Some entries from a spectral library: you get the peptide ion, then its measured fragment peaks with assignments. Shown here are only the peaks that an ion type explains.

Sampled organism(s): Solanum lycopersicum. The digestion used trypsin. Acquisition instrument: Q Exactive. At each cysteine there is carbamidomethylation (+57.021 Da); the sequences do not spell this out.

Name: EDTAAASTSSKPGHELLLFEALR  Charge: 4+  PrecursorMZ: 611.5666
115.087 42 int AA-28
120.081 65 imm F
143.082 65 int AA
145.097 27 int TA-28
171.076 10 int ST-18
173.092 37 int TA
175.119 37 y1
189.088 21 int ST
216.134 10 int SK
217.082 24 a2
227.066 36 b2-18
244.130 18 int TAA
245.078 26 b2
328.114 61 b3-18
359.239 32 y3
399.152 42 b4-18
488.278 34 y4
635.353 100 y5
697.895 43 y12^2+
748.438 99 y6
805.446 9 y14^2+
848.977 26 y15^2+
849.473 48 y15^2+ 13C
861.523 63 y7
899.494 33 y16^2+
943.015 36 y17^2+
974.607 46 y8
978.541 10 y18^2+
1103.651 20 y9
1104.651 21 y9 13C
1394.779 81 y12
Confidence: 99%

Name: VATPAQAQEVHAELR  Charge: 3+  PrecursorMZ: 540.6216
110.072 100 imm H
143.118 69 a2
171.113 100 b2
175.119 57 y1
288.204 56 y2
297.157 30 int PAQ
313.173 18 y5^2+
450.241 16 y12^3+
488.285 17 y4
582.296 23 y10-17^2+
625.340 76 y5
724.410 23 y6
853.457 29 y7
1052.556 58 y9
Confidence: 99%